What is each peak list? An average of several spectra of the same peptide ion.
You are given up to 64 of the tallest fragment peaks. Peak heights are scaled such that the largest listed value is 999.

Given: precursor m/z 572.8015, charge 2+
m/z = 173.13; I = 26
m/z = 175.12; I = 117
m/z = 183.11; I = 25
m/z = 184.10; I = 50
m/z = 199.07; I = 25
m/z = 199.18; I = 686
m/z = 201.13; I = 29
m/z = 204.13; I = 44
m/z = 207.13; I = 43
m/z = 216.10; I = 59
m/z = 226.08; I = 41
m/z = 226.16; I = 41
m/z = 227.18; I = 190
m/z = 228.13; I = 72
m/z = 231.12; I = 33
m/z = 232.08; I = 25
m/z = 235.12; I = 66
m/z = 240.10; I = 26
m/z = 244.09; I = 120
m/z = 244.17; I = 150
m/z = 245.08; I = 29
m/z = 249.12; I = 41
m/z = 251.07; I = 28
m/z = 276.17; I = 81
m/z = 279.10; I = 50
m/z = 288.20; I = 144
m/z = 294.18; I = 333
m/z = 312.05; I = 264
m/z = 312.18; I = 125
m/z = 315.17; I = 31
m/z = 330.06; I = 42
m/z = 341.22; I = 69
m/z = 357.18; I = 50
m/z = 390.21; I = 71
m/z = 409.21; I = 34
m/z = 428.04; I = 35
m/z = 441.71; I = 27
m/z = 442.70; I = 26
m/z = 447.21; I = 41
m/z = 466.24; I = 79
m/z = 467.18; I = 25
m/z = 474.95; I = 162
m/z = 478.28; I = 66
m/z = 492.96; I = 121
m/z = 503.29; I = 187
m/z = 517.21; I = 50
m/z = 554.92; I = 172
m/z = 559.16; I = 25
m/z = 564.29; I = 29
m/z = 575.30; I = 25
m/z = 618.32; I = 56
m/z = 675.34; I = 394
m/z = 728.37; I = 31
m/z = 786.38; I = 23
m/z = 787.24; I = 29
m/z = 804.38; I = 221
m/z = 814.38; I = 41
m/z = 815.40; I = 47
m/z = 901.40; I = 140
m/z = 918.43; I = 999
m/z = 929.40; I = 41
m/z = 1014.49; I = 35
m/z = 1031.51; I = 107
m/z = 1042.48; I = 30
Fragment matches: 175.12 y1, 199.18 a2, 216.10 int. NT, 226.08 int. NE-18, 227.18 b2, 228.13 int. IN, 244.09 int. NE, 276.17 y2, 341.22 b3, 357.18 int. INE, 390.21 y3, 503.29 y4, 564.29 precursor-17^2, 618.32 y5, 675.34 y6, 786.38 y7-18, 804.38 y7, 901.40 y8-17, 918.43 y8, 1014.49 y9-17, 1031.51 y9
Likeliest peptide: IINEGDINTR
Confidence in the match: almost certain
Mods: none | Cleavages seen: 9 of 9 | From protein: Phosphate acetyltransferase (pta, P0A9M8) | Species: Escherichia coli

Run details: Organism: Escherichia coli. Ion dissociation was performed by HCD.